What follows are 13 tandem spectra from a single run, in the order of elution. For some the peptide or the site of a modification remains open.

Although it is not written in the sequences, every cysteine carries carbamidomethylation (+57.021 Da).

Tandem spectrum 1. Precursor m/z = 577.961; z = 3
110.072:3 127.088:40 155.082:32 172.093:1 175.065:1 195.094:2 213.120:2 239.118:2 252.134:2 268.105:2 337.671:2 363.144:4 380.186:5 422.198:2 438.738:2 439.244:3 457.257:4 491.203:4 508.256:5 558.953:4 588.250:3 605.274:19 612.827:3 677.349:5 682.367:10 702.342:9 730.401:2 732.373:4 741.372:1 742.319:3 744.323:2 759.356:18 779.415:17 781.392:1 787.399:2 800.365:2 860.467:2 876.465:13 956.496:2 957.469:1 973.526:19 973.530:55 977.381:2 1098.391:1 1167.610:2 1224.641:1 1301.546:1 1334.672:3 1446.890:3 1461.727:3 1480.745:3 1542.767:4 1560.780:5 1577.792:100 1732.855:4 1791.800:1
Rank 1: no confident match

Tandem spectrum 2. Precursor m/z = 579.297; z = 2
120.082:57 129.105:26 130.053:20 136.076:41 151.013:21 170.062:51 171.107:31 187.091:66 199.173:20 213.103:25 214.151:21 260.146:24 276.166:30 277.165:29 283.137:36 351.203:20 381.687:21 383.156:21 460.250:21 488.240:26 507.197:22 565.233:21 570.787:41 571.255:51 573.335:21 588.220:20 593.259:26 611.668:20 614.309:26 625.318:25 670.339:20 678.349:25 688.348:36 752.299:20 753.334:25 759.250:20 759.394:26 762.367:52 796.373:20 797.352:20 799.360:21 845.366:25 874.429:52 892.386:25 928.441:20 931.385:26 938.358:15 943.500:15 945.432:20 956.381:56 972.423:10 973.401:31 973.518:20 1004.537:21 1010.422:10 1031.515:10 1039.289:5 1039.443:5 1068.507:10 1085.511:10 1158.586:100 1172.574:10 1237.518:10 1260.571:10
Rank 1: unknown

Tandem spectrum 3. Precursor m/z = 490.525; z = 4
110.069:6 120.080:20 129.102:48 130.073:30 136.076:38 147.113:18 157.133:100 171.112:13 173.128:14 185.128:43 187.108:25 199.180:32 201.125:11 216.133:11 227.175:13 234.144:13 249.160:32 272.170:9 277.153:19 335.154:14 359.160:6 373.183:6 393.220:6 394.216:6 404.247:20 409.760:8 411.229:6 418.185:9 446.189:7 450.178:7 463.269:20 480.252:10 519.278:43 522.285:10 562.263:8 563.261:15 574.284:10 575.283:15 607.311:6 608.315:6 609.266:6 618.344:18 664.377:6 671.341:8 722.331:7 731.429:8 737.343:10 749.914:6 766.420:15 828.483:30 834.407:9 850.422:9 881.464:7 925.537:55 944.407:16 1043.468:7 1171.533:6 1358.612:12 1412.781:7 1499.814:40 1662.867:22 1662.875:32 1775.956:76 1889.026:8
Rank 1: ALIYSKDDKPPLVDGLSK
Chance of being right: 99%
Peak identities:
* 129.10 = y1-H2O
* 136.08 = imm. Y
* 147.11 = y1
* 157.13 = a2
* 185.13 = b2
* 216.13 = y2-H2O
* 234.14 = y2
* 404.25 = y4
* 446.19 = int. SKDD
* 463.27 = y9^2+
* 519.28 = y5
* 618.34 = y6
* 731.43 = y7
* 749.91 = y14^2+
* 828.48 = y8
* 925.54 = y9

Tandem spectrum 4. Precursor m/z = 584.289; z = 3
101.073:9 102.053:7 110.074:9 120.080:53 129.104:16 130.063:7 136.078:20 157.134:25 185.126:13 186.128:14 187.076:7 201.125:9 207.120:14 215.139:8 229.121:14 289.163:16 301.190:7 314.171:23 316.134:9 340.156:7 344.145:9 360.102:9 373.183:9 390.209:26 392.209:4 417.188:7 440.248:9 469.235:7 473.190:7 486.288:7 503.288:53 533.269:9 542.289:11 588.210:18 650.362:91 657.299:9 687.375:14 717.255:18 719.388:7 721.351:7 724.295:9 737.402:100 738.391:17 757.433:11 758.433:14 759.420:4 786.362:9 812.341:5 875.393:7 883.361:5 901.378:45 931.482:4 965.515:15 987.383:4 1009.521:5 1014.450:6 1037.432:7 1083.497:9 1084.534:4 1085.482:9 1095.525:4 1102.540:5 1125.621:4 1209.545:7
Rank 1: ALELDDEDISFLTNR
Chance of being right: 99%
Peak identities:
* 120.08 = imm. F
* 157.13 = a2
* 185.13 = b2
* 201.13 = int. IS
* 215.14 = int. LT
* 289.16 = y2
* 314.17 = b3
* 344.15 = int. LDD
* 360.10 = int. DDE
* 373.18 = y3-NH3
* 390.21 = y3
* 473.19 = int. ELDD
* 503.29 = y4
* 542.29 = b5
* 650.36 = y5
* 657.30 = b6
* 719.39 = y6-H2O
* 737.40 = y6
* 786.36 = b7
* 883.36 = b8-H2O
* 901.38 = b8
* 965.52 = y8
* 1014.45 = b9
* 1083.50 = b10-H2O

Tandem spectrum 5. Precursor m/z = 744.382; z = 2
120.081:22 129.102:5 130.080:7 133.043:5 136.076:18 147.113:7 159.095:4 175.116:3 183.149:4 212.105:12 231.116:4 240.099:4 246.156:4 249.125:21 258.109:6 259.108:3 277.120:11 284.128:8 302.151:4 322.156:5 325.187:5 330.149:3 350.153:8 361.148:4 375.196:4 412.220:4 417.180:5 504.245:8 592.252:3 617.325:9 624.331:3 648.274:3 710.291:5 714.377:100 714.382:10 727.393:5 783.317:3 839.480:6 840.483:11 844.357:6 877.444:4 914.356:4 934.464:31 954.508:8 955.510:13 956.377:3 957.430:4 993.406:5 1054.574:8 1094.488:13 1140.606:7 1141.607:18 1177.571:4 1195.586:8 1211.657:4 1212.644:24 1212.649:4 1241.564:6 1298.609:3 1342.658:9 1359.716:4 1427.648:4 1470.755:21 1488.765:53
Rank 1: EFASVDIREFFK
Chance of being right: 90%
Peak identities:
* 120.08 = imm. F
* 129.10 = y1-H2O
* 147.11 = y1
* 249.13 = a2
* 259.11 = b2-H2O
* 277.12 = b2
* 330.15 = b3-H2O
* 417.18 = b4-H2O
* 839.48 = y6
* 954.51 = y7
* 1140.61 = y9
* 1177.57 = b10-NH3
* 1211.66 = y10

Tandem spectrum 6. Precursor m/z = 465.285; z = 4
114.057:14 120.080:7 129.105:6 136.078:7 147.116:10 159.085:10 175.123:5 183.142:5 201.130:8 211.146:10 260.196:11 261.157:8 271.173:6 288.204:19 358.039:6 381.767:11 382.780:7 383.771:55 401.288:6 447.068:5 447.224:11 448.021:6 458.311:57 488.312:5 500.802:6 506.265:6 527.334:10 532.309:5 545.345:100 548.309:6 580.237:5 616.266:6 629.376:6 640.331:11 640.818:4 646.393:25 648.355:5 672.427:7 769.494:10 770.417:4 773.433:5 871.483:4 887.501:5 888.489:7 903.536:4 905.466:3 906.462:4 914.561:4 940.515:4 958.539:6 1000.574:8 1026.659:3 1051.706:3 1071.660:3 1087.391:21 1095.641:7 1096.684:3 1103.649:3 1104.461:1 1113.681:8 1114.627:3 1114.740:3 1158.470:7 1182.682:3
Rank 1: IPLGKFIISGSVTSGILR
Chance of being right: 90%
Peak identities:
* 120.08 = imm. F
* 175.12 = y1
* 211.15 = b2
* 271.17 = y2-NH3
* 288.20 = y2
* 401.29 = y3
* 458.31 = y4
* 527.33 = y5-H2O
* 545.35 = y5
* 629.38 = y6-NH3
* 646.39 = y6
* 769.49 = b7
* 871.48 = y9-H2O
* 958.54 = y10-H2O
* 1026.66 = b10
* 1095.64 = b11-H2O
* 1113.68 = b11

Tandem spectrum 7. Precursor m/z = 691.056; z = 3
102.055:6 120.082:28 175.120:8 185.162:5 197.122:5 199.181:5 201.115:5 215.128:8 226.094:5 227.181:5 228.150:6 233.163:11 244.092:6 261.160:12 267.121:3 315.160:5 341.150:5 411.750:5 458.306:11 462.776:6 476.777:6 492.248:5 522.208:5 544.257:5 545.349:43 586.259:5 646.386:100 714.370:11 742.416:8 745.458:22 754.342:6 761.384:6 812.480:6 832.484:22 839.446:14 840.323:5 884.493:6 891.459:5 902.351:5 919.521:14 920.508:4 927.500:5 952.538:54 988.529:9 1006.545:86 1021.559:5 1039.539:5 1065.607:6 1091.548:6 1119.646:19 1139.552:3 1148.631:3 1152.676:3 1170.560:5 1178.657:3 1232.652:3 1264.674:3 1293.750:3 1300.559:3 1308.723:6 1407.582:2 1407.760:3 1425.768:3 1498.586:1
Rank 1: no reliable match

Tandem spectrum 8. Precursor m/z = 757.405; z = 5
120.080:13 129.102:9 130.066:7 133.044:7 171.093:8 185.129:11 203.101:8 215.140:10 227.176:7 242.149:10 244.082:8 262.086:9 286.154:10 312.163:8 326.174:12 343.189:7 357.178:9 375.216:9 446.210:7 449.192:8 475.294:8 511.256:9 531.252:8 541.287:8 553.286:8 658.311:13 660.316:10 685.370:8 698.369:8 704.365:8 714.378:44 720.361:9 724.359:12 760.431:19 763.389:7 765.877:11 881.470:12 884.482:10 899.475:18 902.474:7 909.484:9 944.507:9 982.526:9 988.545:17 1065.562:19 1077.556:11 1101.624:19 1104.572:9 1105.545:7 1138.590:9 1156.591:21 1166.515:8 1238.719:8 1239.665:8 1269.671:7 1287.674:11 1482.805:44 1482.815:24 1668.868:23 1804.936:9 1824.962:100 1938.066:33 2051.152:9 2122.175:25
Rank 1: ETLQGEKLTSSICTIAILGVGEPFHILDRETVQK
Chance of being right: 90%
Peak identities:
* 120.08 = imm. F
* 129.10 = y1-H2O
* 133.04 = imm. C(cam)
* 185.13 = int. IA
* 203.10 = a2
* 215.14 = int. TL
* 227.18 = int. IL
* 242.15 = int. LQ
* 262.09 = int. CT
* 326.17 = b3-H2O
* 446.21 = int. CTIA
* 475.29 = y4
* 511.26 = b5-H2O
* 658.31 = b6
* 724.36 = b13^2+
* 760.43 = y6
* 765.88 = b14-H2O^2+
* 881.47 = b8-H2O
* 884.48 = y15^2+
* 899.48 = b8
* 982.53 = b9-H2O
* 988.55 = y8
* 1101.62 = y9
* 1156.59 = b11-H2O
* 1239.67 = y22-H2O^2+
* 1269.67 = b12-H2O
* 1287.67 = b12
* 1482.81 = y12
* 1668.87 = y14
* 1824.96 = y16
* 1938.07 = y17
* 2051.15 = y18
* 2122.18 = y19

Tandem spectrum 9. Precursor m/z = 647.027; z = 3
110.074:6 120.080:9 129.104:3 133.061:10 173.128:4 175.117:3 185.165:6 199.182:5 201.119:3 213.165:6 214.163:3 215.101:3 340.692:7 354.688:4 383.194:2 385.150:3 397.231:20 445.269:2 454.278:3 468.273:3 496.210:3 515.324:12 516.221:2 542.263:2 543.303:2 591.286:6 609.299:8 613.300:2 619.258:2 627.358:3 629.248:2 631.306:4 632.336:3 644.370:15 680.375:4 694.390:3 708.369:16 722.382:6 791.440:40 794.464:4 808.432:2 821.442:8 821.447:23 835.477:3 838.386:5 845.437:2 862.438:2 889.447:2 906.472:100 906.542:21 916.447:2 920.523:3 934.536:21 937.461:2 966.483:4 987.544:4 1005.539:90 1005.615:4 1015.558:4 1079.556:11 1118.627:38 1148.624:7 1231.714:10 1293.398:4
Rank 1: HDDKLVLLVDFENIIR
Chance of being right: 99%
Peak identities:
* 110.07 = imm. H
* 120.08 = imm. F
* 175.12 = y1
* 215.10 = int. VD
* 354.69 = b6^2+
* 496.21 = b4
* 515.32 = y4
* 591.29 = b5-H2O
* 609.30 = b5
* 627.36 = y5-NH3
* 644.37 = y5
* 680.38 = a6
* 708.37 = b6
* 791.44 = y6
* 821.45 = b7
* 835.48 = y14-NH3^2+
* 889.45 = y7-NH3
* 906.47 = y7
* 906.54 = a8
* 934.54 = b8
* 987.54 = y8-H2O
* 1005.54 = y8
* 1118.63 = y9
* 1148.62 = b10
* 1231.71 = y10

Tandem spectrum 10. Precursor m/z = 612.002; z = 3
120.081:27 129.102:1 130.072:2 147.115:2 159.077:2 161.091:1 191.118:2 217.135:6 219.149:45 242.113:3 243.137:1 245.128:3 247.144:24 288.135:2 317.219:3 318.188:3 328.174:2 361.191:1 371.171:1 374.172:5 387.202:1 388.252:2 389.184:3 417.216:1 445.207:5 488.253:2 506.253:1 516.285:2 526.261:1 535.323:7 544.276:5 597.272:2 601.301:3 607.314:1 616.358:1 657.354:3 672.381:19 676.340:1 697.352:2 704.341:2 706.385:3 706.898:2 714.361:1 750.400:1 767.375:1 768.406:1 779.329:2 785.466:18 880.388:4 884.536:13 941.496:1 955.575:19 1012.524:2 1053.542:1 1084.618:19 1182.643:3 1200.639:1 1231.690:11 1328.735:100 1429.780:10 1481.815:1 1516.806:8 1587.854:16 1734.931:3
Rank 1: VFASTPFEAVIHFAGLK
Chance of being right: 99%
Peak identities:
* 120.08 = imm. F
* 129.10 = y1-H2O
* 147.12 = y1
* 159.08 = int. AS
* 217.14 = int. PF-CO
* 219.15 = a2
* 245.13 = int. PF
* 247.14 = b2
* 317.22 = y3
* 374.17 = int. PFE
* 387.20 = b4-H2O
* 388.25 = y4
* 445.21 = int. PFEA
* 488.25 = b5-H2O
* 506.25 = b5
* 535.32 = y5
* 544.28 = int. PFEAV
* 672.38 = y6
* 706.39 = y13-H2O^2+
* 750.40 = b14-H2O^2+
* 785.47 = y7
* 884.54 = y8
* 955.58 = y9
* 1084.62 = y10
* 1231.69 = y11
* 1328.74 = y12
* 1429.78 = y13
* 1516.81 = y14
* 1587.85 = y15
* 1734.93 = y16

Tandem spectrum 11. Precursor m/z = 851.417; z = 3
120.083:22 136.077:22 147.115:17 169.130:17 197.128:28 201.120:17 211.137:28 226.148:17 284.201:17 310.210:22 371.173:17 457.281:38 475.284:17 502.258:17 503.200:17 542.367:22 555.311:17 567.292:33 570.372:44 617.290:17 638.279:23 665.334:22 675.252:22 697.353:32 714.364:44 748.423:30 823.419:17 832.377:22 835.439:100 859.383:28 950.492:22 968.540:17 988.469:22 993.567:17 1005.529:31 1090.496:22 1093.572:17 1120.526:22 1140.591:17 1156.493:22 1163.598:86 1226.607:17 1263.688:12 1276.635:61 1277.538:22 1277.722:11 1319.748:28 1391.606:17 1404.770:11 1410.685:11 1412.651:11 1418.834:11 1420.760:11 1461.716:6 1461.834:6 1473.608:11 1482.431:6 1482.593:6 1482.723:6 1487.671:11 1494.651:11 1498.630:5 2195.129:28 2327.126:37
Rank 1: unknown

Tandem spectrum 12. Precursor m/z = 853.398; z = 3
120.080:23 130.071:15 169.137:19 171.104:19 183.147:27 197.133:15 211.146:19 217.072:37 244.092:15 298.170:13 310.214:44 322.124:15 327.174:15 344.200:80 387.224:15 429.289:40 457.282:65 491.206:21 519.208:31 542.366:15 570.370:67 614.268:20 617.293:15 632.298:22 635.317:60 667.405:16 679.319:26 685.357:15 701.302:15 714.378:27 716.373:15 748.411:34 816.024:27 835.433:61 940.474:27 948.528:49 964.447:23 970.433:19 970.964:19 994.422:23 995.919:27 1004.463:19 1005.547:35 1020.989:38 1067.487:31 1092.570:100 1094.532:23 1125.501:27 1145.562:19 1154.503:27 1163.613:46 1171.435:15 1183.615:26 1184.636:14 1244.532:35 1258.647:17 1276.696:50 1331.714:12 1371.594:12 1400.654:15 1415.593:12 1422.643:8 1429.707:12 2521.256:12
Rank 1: unknown

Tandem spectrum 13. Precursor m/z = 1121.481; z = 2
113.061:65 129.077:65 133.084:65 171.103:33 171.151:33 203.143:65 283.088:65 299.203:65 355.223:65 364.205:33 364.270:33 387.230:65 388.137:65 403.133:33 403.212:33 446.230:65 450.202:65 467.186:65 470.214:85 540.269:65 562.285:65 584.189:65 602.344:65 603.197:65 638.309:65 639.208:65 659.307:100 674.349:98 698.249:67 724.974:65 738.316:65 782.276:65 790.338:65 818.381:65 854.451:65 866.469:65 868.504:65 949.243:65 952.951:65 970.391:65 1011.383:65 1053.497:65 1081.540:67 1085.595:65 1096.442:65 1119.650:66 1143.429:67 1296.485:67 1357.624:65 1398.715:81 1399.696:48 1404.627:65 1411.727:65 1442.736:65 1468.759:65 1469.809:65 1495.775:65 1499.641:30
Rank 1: unassigned

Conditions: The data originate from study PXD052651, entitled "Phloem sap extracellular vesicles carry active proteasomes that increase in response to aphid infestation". Species: Cucumis melo var. momordica. The study characterises the proteome of extracellular vesicles isolated from melon phloem sap and asks how it changes in response to aphid infestation. Vesicle samples from aphid-infested and non-infested plants were analysed; each run holds two pooled samples, with two runs per condition. Sample details: material: phloem sap extracellular vesicles. Proteins were proteolysed with trypsin. MS/MS acquired on TripleTOF 5600.